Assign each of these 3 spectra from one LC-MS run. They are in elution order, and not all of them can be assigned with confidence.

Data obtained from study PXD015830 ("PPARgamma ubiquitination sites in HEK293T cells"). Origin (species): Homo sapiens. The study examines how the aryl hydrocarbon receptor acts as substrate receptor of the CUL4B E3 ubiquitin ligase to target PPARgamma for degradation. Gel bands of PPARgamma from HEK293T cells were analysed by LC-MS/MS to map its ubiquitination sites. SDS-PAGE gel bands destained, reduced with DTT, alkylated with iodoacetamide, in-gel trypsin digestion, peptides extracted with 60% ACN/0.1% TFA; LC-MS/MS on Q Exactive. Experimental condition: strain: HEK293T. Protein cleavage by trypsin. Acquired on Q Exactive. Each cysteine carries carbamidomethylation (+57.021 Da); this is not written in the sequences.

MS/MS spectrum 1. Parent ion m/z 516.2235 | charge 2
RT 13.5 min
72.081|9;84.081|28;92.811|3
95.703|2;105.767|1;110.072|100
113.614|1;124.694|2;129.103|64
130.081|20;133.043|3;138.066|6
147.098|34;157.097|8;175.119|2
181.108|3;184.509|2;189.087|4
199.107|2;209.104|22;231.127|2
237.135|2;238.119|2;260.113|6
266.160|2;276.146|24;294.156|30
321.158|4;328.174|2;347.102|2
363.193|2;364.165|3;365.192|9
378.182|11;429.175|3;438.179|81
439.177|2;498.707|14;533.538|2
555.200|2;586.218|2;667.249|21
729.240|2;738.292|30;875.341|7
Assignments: no assignments
Likeliest peptide: no reliable match

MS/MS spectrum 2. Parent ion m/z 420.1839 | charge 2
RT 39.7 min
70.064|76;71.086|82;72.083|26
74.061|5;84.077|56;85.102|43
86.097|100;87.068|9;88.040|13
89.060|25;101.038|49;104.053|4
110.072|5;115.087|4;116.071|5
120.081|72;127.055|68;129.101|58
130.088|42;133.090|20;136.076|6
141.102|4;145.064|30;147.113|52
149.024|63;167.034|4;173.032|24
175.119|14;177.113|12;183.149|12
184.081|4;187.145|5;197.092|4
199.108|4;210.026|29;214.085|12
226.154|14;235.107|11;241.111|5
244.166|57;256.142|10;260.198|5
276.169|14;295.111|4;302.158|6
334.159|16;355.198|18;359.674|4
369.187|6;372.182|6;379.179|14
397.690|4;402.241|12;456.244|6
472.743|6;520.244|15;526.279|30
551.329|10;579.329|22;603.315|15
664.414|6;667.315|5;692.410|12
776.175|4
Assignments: no assignments
Likeliest peptide: unknown

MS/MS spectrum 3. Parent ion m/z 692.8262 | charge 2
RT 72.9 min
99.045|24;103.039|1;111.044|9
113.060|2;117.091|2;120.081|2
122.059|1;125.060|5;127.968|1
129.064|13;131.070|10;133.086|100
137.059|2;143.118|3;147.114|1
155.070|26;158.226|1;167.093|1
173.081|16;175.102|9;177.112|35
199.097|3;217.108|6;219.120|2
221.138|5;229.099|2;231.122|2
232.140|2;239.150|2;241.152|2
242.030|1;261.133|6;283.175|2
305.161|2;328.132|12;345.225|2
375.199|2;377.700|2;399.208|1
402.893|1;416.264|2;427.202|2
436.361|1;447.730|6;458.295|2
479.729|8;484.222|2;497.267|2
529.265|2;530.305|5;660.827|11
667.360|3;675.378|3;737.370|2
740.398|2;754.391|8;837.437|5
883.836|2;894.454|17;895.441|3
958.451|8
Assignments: no assignments
Likeliest peptide: no peptide assigned